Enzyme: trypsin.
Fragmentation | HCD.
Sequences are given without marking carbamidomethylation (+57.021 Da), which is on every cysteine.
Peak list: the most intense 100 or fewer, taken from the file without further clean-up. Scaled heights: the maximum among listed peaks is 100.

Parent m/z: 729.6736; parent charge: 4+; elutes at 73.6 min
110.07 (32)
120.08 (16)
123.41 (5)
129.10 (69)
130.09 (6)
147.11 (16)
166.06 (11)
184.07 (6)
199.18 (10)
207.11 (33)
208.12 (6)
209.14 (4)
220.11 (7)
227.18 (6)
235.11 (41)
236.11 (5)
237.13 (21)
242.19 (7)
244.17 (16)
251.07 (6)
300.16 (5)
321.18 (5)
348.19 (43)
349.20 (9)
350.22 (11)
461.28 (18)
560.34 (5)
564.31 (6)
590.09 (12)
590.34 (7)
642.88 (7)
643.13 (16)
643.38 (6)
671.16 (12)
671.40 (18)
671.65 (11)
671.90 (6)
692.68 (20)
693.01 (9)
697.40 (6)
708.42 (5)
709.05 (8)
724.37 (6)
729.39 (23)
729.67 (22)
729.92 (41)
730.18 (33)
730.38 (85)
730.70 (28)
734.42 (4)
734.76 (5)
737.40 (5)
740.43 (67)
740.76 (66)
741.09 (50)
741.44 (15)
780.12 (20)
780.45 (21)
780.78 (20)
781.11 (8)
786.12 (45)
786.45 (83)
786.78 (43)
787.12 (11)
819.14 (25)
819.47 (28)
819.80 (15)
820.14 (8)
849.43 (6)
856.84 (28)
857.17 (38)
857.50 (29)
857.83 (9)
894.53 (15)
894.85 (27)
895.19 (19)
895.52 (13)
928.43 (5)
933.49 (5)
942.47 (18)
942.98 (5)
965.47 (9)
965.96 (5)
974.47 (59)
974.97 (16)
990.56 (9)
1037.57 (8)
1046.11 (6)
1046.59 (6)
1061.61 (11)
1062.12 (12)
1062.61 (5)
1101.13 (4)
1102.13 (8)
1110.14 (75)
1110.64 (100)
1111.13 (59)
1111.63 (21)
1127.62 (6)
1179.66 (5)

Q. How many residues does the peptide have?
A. Residues: 25.

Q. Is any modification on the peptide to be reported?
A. No modifications to list.

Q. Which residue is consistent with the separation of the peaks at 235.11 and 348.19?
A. Measured gap 113.08 versus residue mass 113.08: a match to leucine or isoleucine (L/I).

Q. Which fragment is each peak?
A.
- 147.11: y1 +K
- 321.18: y3 +SS
- 1061.61: y18²⁺
- 1110.14: y19²⁺ +P
- 740.43: y19³⁺
- 786.12: y20³⁺ +H
- 819.14: y21³⁺ +V
- 856.84: y22³⁺ +I
- 642.88: y22⁴⁺
- 894.53: y23³⁺ +I
- 235.11: b2 +SF
- 348.19: b3 +I
- 461.28: b4 +I
- 560.34: b5 +V
- 697.40: b6 +H
- 894.85: b23³⁺
- 129.10: y1-H2O
- 130.09: y1-NH3
- 564.31: y5-NH3
- 708.42: y13-NH3²⁺
- 1101.13: y19-H2O²⁺
- 207.11: a2
- 199.18: internal II-CO
- 209.14: internal VH-CO
- 227.18: internal II
- 237.13: internal VH
- 350.22: internal IVH
- 110.07: imm(H)
- 120.08: imm(F)
- 208.12: a2+i
- 236.11: b2+i
- 349.20: b3+i
- 643.13: y22⁴⁺+i
- 643.38: y22⁴⁺+2i
- 740.76: y19³⁺+i
- 741.09: y19³⁺+2i
- 786.45: y20³⁺+i
- 786.78: y20³⁺+2i
- 787.12: y20³⁺+3i
- 819.47: y21³⁺+i
- 819.80: y21³⁺+2i
- 820.14: y21³⁺+3i
- 857.17: y22³⁺+i
- 857.50: y22³⁺+2i
- 857.83: y22³⁺+3i
- 895.19: b23³⁺+i
- 895.52: b23³⁺+2i
- 1062.12: y18²⁺+i
- 1110.64: y19²⁺+i
- 1111.13: y19²⁺+2i
- 1111.63: y19²⁺+3i

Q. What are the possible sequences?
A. SFIIVHPSWFIRTILAVTRPFISSK
ID confidence: 0.99